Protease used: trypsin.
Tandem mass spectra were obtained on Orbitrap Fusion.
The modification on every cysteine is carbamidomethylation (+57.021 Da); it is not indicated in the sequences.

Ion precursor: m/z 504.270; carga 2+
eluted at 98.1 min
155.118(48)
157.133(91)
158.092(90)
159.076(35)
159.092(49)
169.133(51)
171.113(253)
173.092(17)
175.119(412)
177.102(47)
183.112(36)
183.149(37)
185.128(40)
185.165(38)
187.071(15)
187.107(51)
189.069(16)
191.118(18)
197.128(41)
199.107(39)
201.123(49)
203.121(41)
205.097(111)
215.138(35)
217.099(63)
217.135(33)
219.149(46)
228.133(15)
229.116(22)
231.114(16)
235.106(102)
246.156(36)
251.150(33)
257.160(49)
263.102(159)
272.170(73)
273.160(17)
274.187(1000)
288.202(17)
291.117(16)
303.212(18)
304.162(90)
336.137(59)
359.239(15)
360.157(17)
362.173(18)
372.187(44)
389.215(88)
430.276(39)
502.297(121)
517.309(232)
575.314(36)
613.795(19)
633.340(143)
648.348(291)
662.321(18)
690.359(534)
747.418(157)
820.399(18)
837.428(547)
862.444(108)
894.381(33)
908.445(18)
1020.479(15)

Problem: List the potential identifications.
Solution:
1. AVFGMLDVR	very high

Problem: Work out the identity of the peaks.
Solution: [(175.119, "y1+"), (274.187, "y2+"), (389.215, "y3+"), (502.297, "y4+"), (633.340, "y5+"), (690.359, "y6+"), (837.428, "y7+"), (171.113, "b2+"), (158.092, "y1-NH3+"), (257.160, "y2-NH3+"), (372.187, "y3-NH3+"), (820.399, "y7-NH3+"), (177.102, "int. FG-CO"), (189.069, "int. GM"), (205.097, "int. FG"), (336.137, "int. FGM"), (360.157, "int. MLD")]
Likely also present: FDVMSALAR/2 at m/z 505.26, with y2+ 246.156, b2+ 263.102, y3+ 359.239, b3+ 362.173, y4+ 430.276, y5+ 517.309, y6+ 648.348, y7+ 747.418, y8+ 862.444